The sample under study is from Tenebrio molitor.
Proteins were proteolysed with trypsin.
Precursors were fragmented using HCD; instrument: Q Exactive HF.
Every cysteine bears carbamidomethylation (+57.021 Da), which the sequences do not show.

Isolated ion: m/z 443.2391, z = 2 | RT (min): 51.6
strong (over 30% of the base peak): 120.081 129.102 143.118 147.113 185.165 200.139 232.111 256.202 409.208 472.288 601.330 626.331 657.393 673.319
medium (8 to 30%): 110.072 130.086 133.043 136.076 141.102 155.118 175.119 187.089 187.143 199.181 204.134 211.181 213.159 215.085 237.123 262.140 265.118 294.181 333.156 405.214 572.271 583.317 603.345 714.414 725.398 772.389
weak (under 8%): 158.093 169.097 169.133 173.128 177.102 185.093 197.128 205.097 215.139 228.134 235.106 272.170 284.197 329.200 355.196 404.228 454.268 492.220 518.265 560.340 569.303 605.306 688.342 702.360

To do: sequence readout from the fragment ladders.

Precursor m/z 443.2391, charge 2+, neutral mass 884.464 Da.

We read the y series from the C-terminus, starting from water plus a proton (19.018):
y1 147.113: +128.095 = K
y2 262.140: +115.027 = D
y3 409.208: +147.068 = F
y4 572.271: +163.063 = Y
y5 673.319: +101.048 = T
y6 772.389: +99.070 = V
Whole peptide (MH+) minus the last y ion: 113.08 = L/I

Calculated mass 884.464 Da; matched peptide LVTYFDK. Note that the steps do not separate L from I.

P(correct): 0.99
Peak identities:
imm(F)	120.081
y1-H2O	129.102
y1-NH3	130.086
imm(Y)	136.076
y1	147.113
a2	185.165
b2	213.159
y2	262.140
y3	409.208
y4	572.271
y5	673.319
y6	772.389